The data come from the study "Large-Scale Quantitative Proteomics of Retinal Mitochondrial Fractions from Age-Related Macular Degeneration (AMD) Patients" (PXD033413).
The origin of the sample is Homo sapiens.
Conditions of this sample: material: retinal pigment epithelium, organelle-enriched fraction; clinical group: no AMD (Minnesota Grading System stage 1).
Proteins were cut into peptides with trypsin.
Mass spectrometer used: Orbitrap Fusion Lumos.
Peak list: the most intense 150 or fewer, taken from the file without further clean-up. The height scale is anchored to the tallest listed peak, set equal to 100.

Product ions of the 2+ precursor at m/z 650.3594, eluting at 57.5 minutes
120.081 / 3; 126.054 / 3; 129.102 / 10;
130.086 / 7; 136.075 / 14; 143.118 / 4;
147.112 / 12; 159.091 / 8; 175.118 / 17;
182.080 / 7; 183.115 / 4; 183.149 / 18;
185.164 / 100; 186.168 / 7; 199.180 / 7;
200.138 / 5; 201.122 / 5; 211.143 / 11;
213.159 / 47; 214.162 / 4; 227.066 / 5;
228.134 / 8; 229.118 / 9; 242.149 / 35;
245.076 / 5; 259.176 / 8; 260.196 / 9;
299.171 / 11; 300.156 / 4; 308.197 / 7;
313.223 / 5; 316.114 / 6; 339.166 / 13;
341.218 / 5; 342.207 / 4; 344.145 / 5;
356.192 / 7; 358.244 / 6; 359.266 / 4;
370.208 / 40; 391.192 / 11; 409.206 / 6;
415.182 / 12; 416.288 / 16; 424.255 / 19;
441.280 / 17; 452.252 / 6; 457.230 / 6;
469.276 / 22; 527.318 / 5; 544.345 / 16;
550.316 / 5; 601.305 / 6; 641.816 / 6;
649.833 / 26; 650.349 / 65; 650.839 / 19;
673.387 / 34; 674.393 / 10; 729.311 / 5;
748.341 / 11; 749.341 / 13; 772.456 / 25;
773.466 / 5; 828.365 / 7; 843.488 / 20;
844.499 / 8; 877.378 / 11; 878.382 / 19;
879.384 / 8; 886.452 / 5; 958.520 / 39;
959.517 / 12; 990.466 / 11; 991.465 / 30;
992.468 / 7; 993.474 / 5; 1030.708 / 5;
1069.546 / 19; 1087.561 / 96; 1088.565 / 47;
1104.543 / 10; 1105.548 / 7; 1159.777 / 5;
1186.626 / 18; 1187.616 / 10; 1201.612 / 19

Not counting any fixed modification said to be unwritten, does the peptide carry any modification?
None to report.

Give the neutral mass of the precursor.
Taking the proton mass 1.00728 off the m/z and then multiplying by 2 gives 1298.704 Da.

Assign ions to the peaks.
185.16 → a2
1087.56 → y10
213.16 → b2
1088.57 → y10 isotope
958.52 → y9
673.39 → y6
772.46 → y7
843.49 → y8
1069.55 → y10-H2O
1186.63 → y11
416.29 → y4
544.35 → y5
959.52 → y9 isotope
147.11 → y1
415.18 → internal VEDA
129.10 → y1-H2O
674.39 → y6 isotope
229.12 → internal VE
260.20 → y2
844.50 → y8 isotope
130.09 → y1-NH3
186.17 → a2 isotope
316.11 → internal EDA
457.23 → b4
344.15 → internal VED
245.08 → internal ED
227.07 → internal ED-H2O
201.12 → internal VE-CO
527.32 → y5-NH3
359.27 → y3
342.21 → b3
214.16 → b2 isotope
300.16 → internal AVE

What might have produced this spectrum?
1. IVEDAVEQGVLK (prob. 99%)

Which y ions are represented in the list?
y1, y2, y3, y4, y5, y6, y7, y8, y9, y10 and y11.